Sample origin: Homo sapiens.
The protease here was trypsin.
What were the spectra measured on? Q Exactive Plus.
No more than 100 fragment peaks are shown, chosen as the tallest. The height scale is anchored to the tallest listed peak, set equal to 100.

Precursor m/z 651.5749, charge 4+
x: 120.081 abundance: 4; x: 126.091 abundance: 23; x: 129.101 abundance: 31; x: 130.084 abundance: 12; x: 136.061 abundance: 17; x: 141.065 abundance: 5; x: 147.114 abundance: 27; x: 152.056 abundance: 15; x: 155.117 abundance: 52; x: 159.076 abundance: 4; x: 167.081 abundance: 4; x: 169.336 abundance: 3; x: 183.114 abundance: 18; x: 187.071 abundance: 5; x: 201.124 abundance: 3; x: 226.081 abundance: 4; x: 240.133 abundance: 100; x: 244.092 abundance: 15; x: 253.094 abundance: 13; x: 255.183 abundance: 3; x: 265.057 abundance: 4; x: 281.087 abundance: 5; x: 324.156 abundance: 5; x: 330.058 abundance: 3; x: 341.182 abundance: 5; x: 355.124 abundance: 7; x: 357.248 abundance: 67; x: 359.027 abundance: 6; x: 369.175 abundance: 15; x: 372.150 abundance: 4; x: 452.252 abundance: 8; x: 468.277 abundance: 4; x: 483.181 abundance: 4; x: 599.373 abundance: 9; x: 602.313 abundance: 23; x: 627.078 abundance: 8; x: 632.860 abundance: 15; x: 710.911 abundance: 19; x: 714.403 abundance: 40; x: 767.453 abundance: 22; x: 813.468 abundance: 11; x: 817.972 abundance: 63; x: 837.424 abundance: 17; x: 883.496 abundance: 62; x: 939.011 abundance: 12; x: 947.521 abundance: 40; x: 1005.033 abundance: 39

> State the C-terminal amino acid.
That is lysine (K).

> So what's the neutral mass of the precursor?
Evaluating 4 × (m/z − 1.00728) gives 2602.270 Da.

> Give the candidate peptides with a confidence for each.
S[Phospho]LGEQDQMTLRPPEKVDLEPLK
Probability: 99%
Could also be: none close

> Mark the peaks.
240.13,b(3)-H3PO4
357.25,y(3)
817.97,y(14)²⁺
883.50,y(15)²⁺
947.52,y(16)²⁺
714.40,y(6)
1005.03,y(17)²⁺
129.10,y(1)-H2O
147.11,y(1)
767.45,y(13)²⁺
710.91,y(12)²⁺
183.11,b(2)-H3PO4
369.18,b(4)-H3PO4
244.09,int QD
632.86,y(11)²⁺
253.09,a(2)
130.08,y(1)-NH3
939.01,y(16)-NH3²⁺
813.47,y(7)
599.37,y(5)
627.08,precursor-H3PO4⁴⁺
452.25,int PPEK
324.16,int PPE
281.09,b(2)
187.07,int GE
159.08,int GE-CO
468.28,y(4)-H2O
372.15,int QDQ

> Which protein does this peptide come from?
Nestin (NES, P48681), residues 768 to 789.

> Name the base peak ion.
What appears at m/z 240.133 is b(3)-H3PO4, namely the first 3 residues (SLG), charge 1+ after loss of phosphoric acid.

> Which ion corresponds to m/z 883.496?
The peak at m/z 883.496 is assigned to y(15)²⁺, which represents the last 15 residues (MTLRPPEKVDLEPLK), charge 2+.

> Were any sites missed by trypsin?
The missed-cleavage count is 1, with no cut after K15.